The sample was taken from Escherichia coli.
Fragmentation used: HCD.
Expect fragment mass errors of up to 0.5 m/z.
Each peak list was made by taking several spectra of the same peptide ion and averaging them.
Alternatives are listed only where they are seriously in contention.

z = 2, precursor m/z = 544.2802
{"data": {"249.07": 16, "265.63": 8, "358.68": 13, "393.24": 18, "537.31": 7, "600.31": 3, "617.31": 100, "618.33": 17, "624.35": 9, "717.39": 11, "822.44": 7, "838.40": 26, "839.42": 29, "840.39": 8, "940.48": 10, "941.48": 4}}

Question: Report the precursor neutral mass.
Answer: A neutral mass of 1086.546 Da follows from (m/z − 1.00728) × 2.

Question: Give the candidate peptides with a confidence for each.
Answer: EELVSHFAR - confident, 99%

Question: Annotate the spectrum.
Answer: y3 = 393.24, y4^2 = 265.63, y5 = 617.31, y6^2 = 358.68, y5-NH3 = 600.31, y8-H2O = 940.48, y5 isotope = 618.33